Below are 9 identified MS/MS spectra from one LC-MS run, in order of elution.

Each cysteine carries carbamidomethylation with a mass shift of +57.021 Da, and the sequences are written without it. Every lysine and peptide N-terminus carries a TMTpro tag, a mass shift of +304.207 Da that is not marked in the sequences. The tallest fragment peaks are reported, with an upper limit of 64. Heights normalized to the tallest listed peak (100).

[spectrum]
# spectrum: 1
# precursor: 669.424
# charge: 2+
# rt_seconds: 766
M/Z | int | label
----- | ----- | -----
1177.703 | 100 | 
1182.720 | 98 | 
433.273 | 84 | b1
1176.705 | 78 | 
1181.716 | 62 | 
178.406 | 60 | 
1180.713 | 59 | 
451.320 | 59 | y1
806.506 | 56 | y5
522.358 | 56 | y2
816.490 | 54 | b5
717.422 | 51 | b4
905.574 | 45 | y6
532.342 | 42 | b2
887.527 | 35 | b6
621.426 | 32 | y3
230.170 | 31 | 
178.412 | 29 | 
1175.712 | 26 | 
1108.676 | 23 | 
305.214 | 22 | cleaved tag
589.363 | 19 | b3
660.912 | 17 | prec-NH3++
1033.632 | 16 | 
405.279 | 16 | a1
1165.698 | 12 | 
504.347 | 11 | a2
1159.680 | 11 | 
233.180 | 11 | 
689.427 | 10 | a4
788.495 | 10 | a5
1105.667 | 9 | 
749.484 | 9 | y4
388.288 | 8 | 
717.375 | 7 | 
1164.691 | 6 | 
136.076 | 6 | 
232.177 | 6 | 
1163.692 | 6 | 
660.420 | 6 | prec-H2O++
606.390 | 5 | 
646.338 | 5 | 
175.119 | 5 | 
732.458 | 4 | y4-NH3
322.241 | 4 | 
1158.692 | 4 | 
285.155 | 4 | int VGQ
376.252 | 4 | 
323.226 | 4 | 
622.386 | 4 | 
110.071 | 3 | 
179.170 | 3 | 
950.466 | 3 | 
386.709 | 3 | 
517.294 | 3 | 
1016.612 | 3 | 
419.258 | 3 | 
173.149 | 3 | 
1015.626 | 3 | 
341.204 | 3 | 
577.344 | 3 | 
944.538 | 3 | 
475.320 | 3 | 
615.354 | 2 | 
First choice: QVGQVAK - confident
Chemical formula: C47[13C]14H106N12[15N]4O16

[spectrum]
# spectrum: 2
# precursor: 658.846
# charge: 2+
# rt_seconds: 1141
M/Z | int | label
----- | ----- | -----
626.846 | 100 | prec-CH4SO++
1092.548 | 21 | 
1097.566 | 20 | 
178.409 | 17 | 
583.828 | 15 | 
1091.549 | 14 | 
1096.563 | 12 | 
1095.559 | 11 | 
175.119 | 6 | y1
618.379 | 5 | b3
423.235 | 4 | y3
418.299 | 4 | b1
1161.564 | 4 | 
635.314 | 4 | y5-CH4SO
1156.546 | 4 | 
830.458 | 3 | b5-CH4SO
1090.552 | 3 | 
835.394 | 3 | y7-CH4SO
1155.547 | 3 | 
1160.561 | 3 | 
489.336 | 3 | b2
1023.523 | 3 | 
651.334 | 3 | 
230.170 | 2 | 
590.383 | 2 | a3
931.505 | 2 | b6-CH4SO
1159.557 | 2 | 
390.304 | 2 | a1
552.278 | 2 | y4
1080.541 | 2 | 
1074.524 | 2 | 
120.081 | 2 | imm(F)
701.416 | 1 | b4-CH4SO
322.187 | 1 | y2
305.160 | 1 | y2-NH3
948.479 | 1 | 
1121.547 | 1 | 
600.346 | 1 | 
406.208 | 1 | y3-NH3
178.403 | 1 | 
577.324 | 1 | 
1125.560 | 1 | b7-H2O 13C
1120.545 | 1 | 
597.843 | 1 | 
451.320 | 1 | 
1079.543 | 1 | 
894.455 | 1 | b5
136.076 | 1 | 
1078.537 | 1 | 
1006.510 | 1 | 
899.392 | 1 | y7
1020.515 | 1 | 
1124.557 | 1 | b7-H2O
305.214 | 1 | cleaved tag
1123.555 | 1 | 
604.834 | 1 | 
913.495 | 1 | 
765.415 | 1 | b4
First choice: LAEM[Oxidation]ETFR - fairly confident
Chemical formula: C51[13C]7H94N12[15N]2O18S

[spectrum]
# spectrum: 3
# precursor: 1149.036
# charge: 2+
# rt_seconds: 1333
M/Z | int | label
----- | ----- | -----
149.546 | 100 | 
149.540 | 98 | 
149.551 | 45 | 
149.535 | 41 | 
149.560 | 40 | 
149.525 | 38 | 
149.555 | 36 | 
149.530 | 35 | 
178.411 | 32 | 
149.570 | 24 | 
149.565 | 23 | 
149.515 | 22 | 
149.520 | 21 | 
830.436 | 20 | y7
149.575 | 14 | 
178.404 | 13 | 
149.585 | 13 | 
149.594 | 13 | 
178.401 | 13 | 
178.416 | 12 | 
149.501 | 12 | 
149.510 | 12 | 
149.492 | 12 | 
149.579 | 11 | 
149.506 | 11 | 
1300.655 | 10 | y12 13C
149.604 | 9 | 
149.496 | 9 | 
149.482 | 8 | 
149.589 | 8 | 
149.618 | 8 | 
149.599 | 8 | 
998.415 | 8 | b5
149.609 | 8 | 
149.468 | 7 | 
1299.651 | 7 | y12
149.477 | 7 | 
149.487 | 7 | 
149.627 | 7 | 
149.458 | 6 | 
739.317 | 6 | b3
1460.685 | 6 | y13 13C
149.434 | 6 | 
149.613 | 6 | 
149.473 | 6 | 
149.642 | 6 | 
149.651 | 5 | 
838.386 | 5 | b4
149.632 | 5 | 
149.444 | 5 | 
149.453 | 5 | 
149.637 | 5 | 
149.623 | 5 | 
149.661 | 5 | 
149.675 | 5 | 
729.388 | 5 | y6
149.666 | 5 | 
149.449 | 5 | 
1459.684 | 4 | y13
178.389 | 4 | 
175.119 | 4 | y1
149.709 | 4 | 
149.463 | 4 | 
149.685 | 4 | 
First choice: CNCVCPGTVDTPSLQER - fairly confident
Chemical formula: C86[13C]7H154N26[15N]2O33S3

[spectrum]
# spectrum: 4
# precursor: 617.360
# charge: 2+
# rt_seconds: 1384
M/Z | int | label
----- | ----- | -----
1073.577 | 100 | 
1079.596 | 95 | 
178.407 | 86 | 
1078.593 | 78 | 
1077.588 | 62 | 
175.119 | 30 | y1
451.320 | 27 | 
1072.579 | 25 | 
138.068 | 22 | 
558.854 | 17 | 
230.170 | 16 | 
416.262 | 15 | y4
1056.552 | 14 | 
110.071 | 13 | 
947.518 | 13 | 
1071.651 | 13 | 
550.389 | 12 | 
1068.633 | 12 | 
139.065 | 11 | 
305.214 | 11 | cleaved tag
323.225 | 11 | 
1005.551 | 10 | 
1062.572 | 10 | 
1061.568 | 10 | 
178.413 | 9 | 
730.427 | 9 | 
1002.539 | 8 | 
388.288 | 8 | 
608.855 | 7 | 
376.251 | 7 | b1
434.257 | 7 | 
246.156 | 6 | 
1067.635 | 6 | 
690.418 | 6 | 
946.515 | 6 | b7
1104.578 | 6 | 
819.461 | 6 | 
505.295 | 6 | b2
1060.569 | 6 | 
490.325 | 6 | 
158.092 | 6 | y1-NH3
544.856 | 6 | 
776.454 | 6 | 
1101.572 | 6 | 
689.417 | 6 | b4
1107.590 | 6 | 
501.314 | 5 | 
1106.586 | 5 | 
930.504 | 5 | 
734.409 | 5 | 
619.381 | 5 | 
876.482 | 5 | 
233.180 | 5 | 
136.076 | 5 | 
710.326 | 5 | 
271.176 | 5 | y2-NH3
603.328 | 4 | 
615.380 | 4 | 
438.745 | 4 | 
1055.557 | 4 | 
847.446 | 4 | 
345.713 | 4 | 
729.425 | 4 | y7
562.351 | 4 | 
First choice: AELAEGALR - fairly confident
Chemical formula: C47[13C]7H93N13[15N]2O17

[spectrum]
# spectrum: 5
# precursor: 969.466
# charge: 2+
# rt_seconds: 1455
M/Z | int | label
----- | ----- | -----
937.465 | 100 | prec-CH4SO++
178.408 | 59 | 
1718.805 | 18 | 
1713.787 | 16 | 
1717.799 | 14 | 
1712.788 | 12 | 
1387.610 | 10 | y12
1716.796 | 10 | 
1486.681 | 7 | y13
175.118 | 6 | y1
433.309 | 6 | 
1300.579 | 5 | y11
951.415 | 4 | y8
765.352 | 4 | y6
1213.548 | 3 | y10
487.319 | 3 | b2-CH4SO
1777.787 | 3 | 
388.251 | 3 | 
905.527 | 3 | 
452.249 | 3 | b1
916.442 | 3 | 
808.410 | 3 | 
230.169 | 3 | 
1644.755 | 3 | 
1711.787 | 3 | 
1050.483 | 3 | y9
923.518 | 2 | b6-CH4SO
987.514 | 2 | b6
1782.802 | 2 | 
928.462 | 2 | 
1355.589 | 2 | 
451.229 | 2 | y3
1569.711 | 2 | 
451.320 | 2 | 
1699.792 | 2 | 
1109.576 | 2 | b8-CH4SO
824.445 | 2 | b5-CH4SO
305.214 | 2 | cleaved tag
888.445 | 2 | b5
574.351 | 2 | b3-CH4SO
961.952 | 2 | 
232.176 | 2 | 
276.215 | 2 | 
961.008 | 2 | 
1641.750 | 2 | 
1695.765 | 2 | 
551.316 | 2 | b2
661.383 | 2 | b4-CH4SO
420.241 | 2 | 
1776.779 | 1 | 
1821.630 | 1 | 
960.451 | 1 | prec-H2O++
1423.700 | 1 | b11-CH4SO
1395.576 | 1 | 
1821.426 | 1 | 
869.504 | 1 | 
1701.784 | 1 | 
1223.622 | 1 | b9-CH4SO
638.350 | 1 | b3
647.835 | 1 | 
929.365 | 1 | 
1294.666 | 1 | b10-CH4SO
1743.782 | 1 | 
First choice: M[Oxidation]VSSYVGENAEFER - confident
Chemical formula: C77[13C]7H129N19[15N]2O29S

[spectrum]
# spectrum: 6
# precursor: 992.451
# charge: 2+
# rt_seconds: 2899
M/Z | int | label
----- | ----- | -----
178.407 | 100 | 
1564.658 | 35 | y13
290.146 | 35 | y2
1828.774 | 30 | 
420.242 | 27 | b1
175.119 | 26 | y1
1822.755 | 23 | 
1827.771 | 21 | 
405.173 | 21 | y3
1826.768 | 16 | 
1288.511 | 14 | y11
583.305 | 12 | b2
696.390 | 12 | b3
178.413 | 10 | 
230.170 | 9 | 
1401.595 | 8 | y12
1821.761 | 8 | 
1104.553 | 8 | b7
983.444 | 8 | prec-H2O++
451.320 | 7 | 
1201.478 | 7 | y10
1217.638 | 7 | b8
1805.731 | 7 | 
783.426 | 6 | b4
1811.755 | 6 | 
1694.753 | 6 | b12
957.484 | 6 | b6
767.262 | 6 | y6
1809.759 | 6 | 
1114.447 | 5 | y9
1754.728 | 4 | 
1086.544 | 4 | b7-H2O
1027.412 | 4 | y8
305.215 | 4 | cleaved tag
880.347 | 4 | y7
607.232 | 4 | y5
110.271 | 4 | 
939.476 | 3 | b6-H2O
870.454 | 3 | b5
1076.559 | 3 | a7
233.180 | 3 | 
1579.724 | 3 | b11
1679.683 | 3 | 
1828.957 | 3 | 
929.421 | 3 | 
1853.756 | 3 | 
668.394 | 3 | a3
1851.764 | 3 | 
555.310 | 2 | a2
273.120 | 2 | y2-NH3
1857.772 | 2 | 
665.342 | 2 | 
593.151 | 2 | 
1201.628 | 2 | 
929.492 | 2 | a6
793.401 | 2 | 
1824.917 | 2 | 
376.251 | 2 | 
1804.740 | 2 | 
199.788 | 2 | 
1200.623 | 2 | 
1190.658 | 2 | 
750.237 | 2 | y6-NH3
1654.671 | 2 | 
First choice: DYLSSSFLCSDDDR - confident
Chemical formula: C77[13C]7H127N19[15N]2O32S

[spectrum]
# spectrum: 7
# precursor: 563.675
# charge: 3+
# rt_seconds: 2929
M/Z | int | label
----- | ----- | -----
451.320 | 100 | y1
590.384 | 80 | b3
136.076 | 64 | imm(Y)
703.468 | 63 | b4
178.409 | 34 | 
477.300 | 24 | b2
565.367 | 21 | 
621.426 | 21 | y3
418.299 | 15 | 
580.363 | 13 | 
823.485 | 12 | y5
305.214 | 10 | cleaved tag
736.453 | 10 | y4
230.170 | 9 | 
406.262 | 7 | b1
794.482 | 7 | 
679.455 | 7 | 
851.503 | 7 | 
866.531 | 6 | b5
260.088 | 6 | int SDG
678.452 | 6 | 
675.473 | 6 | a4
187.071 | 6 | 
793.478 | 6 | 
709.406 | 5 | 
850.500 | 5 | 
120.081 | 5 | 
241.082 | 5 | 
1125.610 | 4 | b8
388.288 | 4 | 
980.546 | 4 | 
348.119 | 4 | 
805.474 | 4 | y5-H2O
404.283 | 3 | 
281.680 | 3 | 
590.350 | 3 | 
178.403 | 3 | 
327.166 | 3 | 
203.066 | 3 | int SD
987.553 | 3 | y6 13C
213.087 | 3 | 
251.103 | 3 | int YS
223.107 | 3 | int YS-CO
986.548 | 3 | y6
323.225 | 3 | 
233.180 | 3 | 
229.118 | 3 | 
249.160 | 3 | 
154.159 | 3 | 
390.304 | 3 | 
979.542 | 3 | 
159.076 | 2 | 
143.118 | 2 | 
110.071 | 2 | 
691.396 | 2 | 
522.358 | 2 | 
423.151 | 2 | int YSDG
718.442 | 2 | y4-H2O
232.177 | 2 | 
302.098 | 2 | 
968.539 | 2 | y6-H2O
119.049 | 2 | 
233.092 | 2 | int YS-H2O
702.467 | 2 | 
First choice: TALIYSDGLK - confident
Chemical formula: C65[13C]14H131N13[15N]4O22

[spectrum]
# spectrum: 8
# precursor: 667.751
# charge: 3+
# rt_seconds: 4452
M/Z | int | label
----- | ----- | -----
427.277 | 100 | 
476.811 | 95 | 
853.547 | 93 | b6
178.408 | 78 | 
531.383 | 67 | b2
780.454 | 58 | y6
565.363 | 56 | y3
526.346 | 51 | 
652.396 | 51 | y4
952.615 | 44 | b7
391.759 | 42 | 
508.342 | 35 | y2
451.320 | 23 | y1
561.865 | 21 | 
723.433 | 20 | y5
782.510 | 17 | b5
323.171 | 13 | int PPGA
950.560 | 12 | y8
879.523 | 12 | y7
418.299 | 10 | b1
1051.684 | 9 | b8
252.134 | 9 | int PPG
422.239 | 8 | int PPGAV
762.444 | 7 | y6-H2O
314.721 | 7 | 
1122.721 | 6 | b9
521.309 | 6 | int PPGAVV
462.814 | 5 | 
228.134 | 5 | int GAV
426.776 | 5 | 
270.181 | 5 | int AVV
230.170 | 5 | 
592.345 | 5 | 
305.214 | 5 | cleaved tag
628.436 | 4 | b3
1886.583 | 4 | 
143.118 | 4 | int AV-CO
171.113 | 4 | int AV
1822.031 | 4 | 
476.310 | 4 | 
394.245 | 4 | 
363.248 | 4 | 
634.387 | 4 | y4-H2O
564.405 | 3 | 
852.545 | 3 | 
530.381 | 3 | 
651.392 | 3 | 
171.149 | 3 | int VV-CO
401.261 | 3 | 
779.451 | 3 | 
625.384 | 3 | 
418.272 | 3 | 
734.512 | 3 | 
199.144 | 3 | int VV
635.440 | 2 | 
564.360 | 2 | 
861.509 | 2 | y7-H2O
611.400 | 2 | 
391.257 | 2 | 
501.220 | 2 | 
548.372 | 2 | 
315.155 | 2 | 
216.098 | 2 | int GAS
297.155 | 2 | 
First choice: LLPPGAVVAVGASGGK - confident
Chemical formula: C79[13C]14H159N19[15N]4O24

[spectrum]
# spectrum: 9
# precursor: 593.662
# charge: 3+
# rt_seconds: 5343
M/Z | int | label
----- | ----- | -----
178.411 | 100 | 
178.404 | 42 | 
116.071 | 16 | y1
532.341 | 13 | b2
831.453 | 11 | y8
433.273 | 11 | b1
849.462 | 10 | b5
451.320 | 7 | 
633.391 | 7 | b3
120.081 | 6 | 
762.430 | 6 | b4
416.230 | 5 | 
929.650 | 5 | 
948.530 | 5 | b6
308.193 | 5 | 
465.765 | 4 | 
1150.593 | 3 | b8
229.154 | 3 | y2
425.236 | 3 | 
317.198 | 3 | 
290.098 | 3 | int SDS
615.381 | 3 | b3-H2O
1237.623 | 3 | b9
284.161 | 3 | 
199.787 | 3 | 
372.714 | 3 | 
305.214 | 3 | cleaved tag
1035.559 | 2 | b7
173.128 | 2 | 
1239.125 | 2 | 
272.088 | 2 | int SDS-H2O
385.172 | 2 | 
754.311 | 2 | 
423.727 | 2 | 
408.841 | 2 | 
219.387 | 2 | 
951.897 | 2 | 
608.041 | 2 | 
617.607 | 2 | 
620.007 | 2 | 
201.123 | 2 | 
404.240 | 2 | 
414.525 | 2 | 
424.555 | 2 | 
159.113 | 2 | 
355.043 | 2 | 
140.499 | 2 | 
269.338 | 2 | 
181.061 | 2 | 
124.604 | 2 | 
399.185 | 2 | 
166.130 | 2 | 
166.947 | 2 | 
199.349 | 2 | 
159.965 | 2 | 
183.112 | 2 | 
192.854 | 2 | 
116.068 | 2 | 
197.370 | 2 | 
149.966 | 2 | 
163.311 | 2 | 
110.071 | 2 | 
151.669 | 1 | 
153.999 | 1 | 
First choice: QVTESVSDSITVLP - confident
Chemical formula: C71[13C]7H132N16[15N]2O28

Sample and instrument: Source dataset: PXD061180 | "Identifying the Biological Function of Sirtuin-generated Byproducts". Sample species: Homo sapiens. The sample: strain: HCT116; material: cell lysate; extract: soluble fraction after 48-58 °C heat gradient; multiplexed treatments: water control, O-acetyl-ADP-ribose, ADP-ribose, nicotinamide, NAD, AMP (1 mM each). Peptides were generated by digestion with trypsin. These are HCD spectra acquired on Orbitrap Fusion Lumos.